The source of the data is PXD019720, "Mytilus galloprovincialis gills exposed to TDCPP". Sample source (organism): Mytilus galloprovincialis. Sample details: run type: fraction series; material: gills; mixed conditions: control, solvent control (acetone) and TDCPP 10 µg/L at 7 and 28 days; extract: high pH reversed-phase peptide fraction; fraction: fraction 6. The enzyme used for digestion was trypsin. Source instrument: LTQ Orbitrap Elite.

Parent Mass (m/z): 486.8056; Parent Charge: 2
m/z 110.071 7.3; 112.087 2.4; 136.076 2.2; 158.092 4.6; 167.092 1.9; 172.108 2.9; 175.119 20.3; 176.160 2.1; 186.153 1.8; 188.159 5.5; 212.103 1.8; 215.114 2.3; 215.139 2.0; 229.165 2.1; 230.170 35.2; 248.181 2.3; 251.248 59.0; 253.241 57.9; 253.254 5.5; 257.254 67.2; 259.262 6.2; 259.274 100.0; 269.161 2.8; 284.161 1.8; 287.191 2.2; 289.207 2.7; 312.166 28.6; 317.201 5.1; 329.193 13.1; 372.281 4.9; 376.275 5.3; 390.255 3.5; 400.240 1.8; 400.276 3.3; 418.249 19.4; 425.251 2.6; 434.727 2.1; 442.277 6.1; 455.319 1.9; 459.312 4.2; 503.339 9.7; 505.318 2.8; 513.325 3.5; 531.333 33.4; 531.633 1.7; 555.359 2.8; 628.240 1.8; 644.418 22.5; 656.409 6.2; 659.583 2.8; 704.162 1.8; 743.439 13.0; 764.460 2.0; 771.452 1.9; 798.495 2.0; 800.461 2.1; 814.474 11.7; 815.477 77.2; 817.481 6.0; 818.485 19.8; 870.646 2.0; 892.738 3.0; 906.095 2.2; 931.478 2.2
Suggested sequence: [TMT6plex]-STILPGR
Match probability: 0.99
Modified residues: a TMT 6/10/11-plex tag on the N-terminus
Elemental formula: C40[13C]4H78N11[15N]O12
Calculated monoisotopic mass: 971.5967 Da
Precursor mass error: -0.0 ppm
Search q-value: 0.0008
Interpreted peaks: 175.119 y1; 329.193 y3; 442.277 y4; 555.359 y5; 656.409 y6; 317.201 b1; 418.249 b2; 531.333 b3; 644.418 b4; 798.495 b6; 158.092 y1-NH3; 215.114 y2-NH3; 312.166 y3-NH3; 425.251 y4-NH3; 400.240 b2-H2O; 513.325 b3-H2O; 289.207 a1; 390.255 a2; 503.339 a3; 112.087 immonium R-NH3; 230.170 whole tag